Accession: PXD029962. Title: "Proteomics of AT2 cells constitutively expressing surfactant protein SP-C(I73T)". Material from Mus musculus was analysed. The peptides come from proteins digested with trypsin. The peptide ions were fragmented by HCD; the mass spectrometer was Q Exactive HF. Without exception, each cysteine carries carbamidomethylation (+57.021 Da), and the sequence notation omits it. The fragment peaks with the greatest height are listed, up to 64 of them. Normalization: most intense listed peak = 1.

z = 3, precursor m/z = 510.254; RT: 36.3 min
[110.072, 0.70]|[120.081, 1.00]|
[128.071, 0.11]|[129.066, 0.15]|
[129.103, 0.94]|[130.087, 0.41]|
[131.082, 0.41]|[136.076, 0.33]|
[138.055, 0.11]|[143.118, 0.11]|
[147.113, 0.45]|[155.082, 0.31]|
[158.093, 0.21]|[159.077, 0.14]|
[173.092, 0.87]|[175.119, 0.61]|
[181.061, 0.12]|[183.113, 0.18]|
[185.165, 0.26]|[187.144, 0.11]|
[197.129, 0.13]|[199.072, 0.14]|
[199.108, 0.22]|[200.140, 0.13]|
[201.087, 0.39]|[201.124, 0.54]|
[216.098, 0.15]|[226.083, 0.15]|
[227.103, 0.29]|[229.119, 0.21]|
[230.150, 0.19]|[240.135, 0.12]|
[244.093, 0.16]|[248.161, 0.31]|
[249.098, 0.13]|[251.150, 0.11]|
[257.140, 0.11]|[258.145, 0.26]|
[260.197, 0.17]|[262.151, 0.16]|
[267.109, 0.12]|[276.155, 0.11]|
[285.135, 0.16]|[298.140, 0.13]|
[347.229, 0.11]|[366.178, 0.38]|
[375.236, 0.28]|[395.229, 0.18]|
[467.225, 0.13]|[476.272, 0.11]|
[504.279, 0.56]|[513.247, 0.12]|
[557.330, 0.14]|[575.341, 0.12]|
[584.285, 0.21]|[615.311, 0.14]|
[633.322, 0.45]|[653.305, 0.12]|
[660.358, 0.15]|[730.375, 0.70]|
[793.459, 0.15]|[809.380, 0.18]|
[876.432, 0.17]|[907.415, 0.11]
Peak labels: y1 +R 175.119, y3 +SL 375.236, y4 +E 504.279, y5 +E 633.322, y6 +P 730.375, b2 +VE 229.119, b3 +H 366.178, b4 +F 513.247, b5 +A 584.285, y1-NH3 158.093, y5-H2O 615.311, b6-H2O 653.305, a2 201.124, imm. H 110.072, imm. F 120.081
Leading candidate: VEHFASQPEESLR [very strong, 99%]
Cleavages seen: 9 of 12
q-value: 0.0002
Organism: Mus musculus
Order not fixed by the main ion series: V1-E2, S6-Q7, S11-L12